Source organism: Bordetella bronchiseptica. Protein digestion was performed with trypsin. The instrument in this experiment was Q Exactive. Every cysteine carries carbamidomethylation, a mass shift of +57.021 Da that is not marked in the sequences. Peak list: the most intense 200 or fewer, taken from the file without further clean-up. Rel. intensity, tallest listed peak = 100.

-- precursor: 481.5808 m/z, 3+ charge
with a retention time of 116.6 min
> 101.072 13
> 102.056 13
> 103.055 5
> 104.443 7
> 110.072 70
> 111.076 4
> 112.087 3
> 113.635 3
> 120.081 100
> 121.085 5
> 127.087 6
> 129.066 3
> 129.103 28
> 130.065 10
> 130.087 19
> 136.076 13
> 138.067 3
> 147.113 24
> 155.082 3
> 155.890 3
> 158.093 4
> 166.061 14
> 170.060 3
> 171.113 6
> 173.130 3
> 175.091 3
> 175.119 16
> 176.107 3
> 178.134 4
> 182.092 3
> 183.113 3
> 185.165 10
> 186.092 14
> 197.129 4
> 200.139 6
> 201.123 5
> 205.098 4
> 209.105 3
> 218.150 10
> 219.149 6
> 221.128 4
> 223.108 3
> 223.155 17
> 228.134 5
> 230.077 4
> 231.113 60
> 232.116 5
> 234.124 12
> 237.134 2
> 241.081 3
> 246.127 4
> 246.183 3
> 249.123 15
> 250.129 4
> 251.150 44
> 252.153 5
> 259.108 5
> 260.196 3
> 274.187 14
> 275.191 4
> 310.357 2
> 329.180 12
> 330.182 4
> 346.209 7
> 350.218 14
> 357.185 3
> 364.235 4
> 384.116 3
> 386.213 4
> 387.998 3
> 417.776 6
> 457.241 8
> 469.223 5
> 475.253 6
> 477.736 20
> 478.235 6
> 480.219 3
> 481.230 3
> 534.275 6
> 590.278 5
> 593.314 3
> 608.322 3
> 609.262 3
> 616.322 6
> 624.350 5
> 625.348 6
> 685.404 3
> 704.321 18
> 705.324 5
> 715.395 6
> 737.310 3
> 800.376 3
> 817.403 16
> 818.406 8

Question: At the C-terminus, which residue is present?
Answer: Lysine, K.

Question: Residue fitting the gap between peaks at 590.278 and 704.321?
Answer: Observed 114.043, residue mass 114.043, matched to asparagine (N).

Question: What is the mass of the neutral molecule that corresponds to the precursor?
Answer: Neutral mass: 1441.721 Da; formula: (m/z − 1.00728) × 3.

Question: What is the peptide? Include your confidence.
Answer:
1. EFVLHLNDEQAK: 99%

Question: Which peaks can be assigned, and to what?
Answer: [(101.072, "imm(Q)"), (102.056, "a1"), (110.072, "imm(H)"), (111.076, "imm(H) 13C"), (120.081, "imm(F)"), (121.085, "imm(F) 13C"), (129.103, "y1-H2O"), (130.087, "y1-NH3"), (147.113, "y1"), (200.139, "y2-H2O"), (201.123, "y2-NH3"), (218.150, "y2"), (223.155, "int LH-CO"), (228.134, "int LN"), (230.077, "int ND"), (249.123, "a2"), (250.129, "a2 13C"), (251.150, "int LH"), (252.153, "int LH 13C"), (259.108, "b2-H2O"), (329.180, "y3-NH3"), (330.182, "y3-NH3 13C"), (346.209, "y3"), (350.218, "int VLH"), (364.235, "int LHL"), (457.241, "y4-H2O"), (469.223, "y8-NH3(2+)"), (475.253, "y4"), (477.736, "y8(2+)"), (478.235, "y8(2+) 13C"), (480.219, "int HLND"), (534.275, "y9(2+)"), (590.278, "y5"), (608.322, "b5-H2O"), (704.321, "y6"), (705.324, "y6 13C"), (800.376, "y7-NH3"), (817.403, "y7"), (818.406, "y7 13C")]

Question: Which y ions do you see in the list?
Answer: y1, y2, y3, y4, y5, y6, y7, y8 and y9.

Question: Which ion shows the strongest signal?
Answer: m/z 120.081 is identified as imm(F), representing the immonium ion of phenylalanine.

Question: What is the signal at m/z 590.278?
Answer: The annotation at m/z 590.278 is y5, which stands for the last 5 residues (DEQAK), charge 1+.

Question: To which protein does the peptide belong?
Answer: Glutamate synthase [NADPH] small chain (BB4841, A0A0H3LRU8), residues 33 to 44.